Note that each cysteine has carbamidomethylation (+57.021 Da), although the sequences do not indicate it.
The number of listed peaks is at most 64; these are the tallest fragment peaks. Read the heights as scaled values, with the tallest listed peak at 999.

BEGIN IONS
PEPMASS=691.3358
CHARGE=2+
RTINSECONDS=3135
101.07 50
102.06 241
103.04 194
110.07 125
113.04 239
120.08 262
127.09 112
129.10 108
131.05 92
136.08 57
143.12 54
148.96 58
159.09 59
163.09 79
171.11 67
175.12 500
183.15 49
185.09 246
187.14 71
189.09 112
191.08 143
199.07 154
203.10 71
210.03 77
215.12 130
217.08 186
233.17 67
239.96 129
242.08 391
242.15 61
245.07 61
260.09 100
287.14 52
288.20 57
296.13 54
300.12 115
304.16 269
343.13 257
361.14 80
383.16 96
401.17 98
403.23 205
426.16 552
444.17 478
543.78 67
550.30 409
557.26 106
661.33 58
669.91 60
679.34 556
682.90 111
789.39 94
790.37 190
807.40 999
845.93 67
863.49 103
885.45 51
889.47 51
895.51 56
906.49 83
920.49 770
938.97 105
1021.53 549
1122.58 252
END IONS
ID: [Carbamyl]-SETTLQEFVER, 0.90
PTMs: carbamylation on the N-terminus
Theoretical neutral mass: 1380.6521 Da
Error: +3.6 ppm
Intensity explained: 64%
Protein match: DNA-directed RNA polymerase subunit beta (rpoB, A0A0S4KTQ2)
Species: Candidatus Nitrospira
Peak labels:
ion	m/z
y1	175.12
y2	304.16
y3	403.23
y4	550.30
y5	679.34
y6	807.40
y7	920.49
y8	1021.53
y9	1122.58
b1	131.05
b2	260.09
b3	361.14
y2-NH3	287.14
y5-H2O	661.33
y6-H2O	789.39
y6-NH3	790.37
b2-H2O	242.08
b3-H2O	343.13
b4-H2O	444.17
b5-H2O	557.26
int. TT-H2O	185.09
int. TT	203.10
int. LQ	242.15
immonium Q	101.07
immonium E	102.06
immonium F	120.08

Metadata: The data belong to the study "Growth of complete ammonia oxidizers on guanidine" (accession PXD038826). organism=Candidatus Nitrospira inopinata. Digested with trypsin. Peptides were fragmented with HCD and the spectra were recorded on Q Exactive HF.